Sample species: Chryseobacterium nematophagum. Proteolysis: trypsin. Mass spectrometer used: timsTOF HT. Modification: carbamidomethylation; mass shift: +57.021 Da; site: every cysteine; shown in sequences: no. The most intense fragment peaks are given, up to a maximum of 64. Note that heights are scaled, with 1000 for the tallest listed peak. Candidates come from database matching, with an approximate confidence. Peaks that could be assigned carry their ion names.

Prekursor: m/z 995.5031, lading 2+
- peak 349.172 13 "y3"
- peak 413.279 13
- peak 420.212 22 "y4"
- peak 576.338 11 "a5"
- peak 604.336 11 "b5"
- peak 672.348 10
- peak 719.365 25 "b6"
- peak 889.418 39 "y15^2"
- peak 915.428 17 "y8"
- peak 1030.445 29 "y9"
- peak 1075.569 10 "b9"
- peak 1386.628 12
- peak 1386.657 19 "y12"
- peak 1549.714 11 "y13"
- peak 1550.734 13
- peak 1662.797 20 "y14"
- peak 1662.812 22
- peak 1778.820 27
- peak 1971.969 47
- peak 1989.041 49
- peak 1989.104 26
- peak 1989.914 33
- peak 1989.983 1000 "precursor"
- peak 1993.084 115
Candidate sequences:
  VIDLYN[+0.9840]LKDFGQYADSK | highly likely
Calculated mass: 1988.9731 Da | Error: +9.3 ppm | Share of listed intensity explained: 77% | Backbone bonds with an ion: 9 of 16 | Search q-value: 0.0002 | Measured neutral mass: 1988.992 Da | Residues the ladder does not order: V1-I2, L7-K8, F10-Y13, D15-K17